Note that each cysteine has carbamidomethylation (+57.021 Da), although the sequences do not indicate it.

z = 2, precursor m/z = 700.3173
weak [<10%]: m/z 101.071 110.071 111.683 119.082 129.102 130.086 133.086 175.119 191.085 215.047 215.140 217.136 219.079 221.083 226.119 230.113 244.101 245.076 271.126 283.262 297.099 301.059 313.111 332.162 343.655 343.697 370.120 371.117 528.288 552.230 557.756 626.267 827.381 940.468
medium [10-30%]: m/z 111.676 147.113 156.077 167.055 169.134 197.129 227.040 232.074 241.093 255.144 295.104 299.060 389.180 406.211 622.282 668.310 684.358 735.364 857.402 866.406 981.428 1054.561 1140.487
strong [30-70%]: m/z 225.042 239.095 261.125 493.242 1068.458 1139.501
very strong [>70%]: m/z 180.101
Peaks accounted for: 147.113 = y1+ +K, 406.211 = y3+ +CV, 493.242 = y4+ +S, 622.282 = y5+ +E, 735.364 = y6+ +I, 866.406 = y7+ +M, 981.428 = y8+ +D, 1068.458 = y9+ +S, 1139.501 = y10+ +A, 261.125 = b2+ +LM[Oxidation], 332.162 = b3+ +A, 129.102 = y1-H2O+, 130.086 = y1-NH3+, 389.180 = y3-NH3+, 197.129 = b2-CH4SO+, 668.310 = parent-CH4SO++
Proposed peptides:
1) LM[Oxidation]ASDMIESCVK 0.99
Modifications: oxidation on M2; Monoisotopic mass: 1398.6193 Da; Error: +0.5 ppm; Share of listed intensity explained: 38%; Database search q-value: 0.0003

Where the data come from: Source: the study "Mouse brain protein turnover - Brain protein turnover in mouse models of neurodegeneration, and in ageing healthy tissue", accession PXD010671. Taxonomy: Mus musculus. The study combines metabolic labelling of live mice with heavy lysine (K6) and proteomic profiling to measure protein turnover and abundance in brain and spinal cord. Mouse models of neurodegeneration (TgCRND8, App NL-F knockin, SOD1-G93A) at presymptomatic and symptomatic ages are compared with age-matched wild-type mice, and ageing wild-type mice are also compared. The sample: medium: heavy lysine (13C6-lysine) diet. The digestion used trypsin. MS instrument: Q Exactive | fragmentation: HCD.